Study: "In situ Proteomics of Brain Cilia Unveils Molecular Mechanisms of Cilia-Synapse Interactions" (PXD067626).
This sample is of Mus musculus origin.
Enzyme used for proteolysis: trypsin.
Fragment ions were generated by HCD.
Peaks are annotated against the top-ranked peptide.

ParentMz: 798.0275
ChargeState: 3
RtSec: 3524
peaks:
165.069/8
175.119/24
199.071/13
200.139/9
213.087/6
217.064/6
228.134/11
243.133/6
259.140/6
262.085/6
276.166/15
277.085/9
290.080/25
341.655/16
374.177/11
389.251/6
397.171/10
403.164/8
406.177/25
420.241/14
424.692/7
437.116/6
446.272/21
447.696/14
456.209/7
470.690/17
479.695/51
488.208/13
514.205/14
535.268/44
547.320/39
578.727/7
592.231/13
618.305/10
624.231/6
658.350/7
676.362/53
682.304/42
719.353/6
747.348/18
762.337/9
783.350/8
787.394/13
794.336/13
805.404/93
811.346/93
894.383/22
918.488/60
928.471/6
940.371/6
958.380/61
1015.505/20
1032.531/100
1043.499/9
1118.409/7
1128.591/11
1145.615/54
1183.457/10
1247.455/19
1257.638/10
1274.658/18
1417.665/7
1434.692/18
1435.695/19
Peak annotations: 1032.531 [y9]; 805.404 [y7]; 811.346 [b4]; 958.380 [b5]; 918.488 [y8]; 1145.615 [y10]; 676.362 [y6]; 535.268 [b2]; 682.304 [b3]; 547.320 [y5]; 290.080 [int C(cam)E]; 175.119 [y1]; 894.383 [b5-CH4SO]; 446.272 [y4]; 1015.505 [y9-NH3]; 1247.455 [b7]; 1435.695 [y12 13C]; 1434.692 [y12]; 1274.658 [y11]; 747.348 [b4-CH4SO]; 276.166 [y2]; 420.241 [b1]; 787.394 [y7-H2O]; 228.134 [int LN]; 1128.591 [y10-NH3]; 618.305 [b3-CH4SO]; 1183.457 [b7-CH4SO]; 1257.638 [y11-NH3]; 200.139 [int LN-CO]; 277.085 [int M(ox)E]; 403.164 [int C(cam)EL]; 783.350 [a4]; 1417.665 [y12-NH3]; 1118.409 [b6]; 658.350 [y6-H2O]; 259.140 [y2-NH3]; 940.371 [b5-H2O]; 389.251 [y3]; 262.085 [int C(cam)E-CO]; 437.116 [int EM(ox)C(cam)]; 243.133 [int EL]
Best match: (tmtpro)-DDM(ox)EM(ox)C(cam)ELNLEETGLTR [near certain]
Modified residues: a TMTpro tag on the N-terminus, oxidation on M3, oxidation on M5 and carbamidomethylation on C6 | Theoretical neutral mass: 2391.0565 Da | Mass error: +1.8 ppm | Explained intensity: 78% | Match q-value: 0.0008 | From protein: Unconventional myosin-VI (Myo6, Q64331) | Protein positions: 1199-1215 | Taxon: Mus musculus | Observed mass: 2391.061 Da